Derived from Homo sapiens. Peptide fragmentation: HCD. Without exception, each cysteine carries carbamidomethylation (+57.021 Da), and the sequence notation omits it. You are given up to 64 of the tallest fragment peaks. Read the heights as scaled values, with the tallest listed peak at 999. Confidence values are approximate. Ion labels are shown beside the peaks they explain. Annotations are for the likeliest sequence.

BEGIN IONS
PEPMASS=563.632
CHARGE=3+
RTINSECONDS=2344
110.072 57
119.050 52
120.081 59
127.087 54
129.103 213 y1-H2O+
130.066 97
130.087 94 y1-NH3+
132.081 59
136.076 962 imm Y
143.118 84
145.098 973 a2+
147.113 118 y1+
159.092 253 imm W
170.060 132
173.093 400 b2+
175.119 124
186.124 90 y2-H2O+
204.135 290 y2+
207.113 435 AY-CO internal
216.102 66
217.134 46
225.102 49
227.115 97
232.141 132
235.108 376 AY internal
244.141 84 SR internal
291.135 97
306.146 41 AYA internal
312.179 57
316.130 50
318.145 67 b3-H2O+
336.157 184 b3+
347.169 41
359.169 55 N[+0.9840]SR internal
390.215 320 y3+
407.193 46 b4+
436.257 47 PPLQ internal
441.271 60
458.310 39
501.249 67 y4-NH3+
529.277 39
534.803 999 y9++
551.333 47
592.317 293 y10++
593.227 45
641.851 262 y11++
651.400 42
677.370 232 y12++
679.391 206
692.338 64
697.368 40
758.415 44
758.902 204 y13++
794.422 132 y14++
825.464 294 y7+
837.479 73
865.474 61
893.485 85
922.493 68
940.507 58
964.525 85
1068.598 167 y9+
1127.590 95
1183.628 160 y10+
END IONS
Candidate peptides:
- TAYAVN[+0.9840]SRPPLQWGK (prob. 99%)
PTMs: deamidation on N6
Calculated monoisotopic mass: 1687.8682 Da
Backbone bonds with an ion: 10 of 14
Source protein: ADP-ribosylhydrolase ARH1 (ADPRH, P54922)
Taxon: Homo sapiens
Measured neutral mass: 1687.874 Da